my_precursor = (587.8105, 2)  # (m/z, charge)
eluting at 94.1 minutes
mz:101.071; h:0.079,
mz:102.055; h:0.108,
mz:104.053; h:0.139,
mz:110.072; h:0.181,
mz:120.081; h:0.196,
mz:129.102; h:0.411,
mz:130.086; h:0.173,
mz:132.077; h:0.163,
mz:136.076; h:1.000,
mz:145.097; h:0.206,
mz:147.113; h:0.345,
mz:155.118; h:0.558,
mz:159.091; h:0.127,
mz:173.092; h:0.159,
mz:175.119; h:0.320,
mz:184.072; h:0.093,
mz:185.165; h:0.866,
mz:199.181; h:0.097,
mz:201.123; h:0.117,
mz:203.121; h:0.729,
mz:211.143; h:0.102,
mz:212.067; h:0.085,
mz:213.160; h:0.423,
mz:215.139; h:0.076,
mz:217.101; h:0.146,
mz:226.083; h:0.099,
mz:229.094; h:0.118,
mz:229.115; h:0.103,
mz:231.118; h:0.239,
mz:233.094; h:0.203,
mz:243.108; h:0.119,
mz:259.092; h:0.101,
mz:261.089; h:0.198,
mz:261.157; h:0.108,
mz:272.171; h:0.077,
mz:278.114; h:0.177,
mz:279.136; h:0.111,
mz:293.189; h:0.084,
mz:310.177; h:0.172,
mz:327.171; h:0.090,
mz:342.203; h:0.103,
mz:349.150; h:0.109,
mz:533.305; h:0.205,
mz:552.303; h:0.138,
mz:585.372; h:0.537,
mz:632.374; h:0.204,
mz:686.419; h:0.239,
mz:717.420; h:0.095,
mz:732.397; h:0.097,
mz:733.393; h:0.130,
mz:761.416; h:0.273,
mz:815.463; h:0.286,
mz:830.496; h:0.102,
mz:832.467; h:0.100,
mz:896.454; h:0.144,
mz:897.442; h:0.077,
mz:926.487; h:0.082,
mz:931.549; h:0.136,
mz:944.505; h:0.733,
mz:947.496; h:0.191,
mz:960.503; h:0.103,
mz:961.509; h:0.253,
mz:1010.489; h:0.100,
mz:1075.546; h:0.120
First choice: VMEETPSILR
Match confidence: 99%
Molecular formula: C50H87N13O17S; Calculated mass: 1173.6064 Da; Error: +0.1 ppm; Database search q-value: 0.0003; Measured neutral mass: 1173.606 Da; Order taken from the database: P6-L9
Labelled peaks: immonium E 102.055; immonium M 104.053; y1 175.119; a2 203.121; b2 231.118; y5²⁺ 293.189; y5 585.372; y6 686.419; y7 815.463; y8-H2O 926.487; y8 944.505; y9 1075.546

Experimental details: The analysed material came from Homo sapiens. The sample: material: brain tissue; clinical group: idiopathic Parkinson's disease. The peptides result from digestion with trypsin. Fragmentation: HCD; instrument: Q Exactive HF.